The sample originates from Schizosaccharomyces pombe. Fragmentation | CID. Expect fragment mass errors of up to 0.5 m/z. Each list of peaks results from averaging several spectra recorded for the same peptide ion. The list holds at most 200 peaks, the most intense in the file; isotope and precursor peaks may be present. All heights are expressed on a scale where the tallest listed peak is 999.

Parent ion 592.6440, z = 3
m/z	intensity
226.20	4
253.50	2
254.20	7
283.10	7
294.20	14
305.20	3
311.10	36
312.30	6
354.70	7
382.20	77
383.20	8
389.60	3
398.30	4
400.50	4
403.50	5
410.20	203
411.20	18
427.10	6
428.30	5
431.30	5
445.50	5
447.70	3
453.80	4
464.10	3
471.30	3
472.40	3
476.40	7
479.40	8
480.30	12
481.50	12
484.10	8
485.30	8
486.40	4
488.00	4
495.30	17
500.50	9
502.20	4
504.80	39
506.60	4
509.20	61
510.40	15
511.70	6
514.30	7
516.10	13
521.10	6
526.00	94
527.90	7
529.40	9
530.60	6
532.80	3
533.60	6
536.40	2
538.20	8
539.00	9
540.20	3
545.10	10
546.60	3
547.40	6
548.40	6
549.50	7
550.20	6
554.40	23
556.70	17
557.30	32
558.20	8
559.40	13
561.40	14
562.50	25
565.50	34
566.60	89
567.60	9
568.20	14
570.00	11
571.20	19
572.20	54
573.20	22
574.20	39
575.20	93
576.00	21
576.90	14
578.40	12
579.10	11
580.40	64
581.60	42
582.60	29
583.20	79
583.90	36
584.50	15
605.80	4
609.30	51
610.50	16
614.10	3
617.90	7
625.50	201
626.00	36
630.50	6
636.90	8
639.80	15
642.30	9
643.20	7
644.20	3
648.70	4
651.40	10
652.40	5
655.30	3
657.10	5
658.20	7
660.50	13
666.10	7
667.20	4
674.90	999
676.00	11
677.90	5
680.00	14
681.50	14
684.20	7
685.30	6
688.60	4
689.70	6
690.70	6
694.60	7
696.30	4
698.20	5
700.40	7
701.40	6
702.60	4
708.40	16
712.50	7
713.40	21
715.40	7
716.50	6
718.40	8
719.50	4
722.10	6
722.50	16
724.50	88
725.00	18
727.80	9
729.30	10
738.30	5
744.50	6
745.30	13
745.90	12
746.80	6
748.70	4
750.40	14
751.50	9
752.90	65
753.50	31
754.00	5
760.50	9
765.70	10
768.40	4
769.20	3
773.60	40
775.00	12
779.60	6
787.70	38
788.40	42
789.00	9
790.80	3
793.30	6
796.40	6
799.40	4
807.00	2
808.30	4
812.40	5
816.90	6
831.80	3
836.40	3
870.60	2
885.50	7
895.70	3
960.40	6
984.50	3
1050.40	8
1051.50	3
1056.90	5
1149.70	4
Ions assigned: 609.30 = y5+, 504.80 = y9++, 554.40 = y10++, 625.50 = y12++, 674.90 = y13++, 724.50 = y14++, 752.90 = y15++, 788.40 = y16++, 311.10 = b4-H2O+, 410.20 = b5-H2O+, 509.20 = b6-H2O+, 580.40 = b7-H2O+, 575.20 = b13-H2O++, 526.00 = b12-H2O++ or y16+++, 411.20 = b5-H2O+ M+1, 510.40 = b6-H2O+ M+1
Peptide call: EAAGVVAAVGDKVEADFK
Confidence: 99%
Modified residues: none
Formula: C78H126N20O27
Calculated mass: 1774.9101 Da
Taxon: Schizosaccharomyces pombe
Order not fixed by the main ion series: E1-A2, G10-V13, E14-K18